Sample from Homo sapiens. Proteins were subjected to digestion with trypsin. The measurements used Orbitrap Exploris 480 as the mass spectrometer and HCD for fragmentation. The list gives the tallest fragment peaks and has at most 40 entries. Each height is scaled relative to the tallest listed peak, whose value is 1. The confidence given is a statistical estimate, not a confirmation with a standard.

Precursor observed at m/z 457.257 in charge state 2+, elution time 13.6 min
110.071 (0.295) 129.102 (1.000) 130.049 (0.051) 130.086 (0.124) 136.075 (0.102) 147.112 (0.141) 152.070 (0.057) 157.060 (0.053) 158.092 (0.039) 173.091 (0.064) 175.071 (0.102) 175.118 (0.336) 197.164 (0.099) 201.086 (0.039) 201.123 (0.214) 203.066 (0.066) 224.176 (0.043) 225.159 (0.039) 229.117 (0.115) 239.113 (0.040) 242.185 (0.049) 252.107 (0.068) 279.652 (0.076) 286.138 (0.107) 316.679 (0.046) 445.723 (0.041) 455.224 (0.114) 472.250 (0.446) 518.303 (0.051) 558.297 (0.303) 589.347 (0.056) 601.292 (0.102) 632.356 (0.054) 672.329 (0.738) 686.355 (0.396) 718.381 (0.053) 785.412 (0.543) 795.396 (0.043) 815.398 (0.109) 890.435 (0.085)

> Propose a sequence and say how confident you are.
1. KLAEPAER [99%]

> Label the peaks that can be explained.
m/z 175.118: y1
m/z 472.250: y4
m/z 601.292: y5
m/z 672.329: y6
m/z 785.412: y7
m/z 242.185: b2
m/z 158.092: y1-NH3
m/z 455.224: y4-NH3
m/z 224.176: b2-H2O
m/z 225.159: b2-NH3

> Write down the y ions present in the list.
y1, y4, y5, y6 and y7.

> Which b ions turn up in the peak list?
b2.

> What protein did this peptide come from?
La-related protein 4B (LARP4B, Q92615), residues 685 to 692.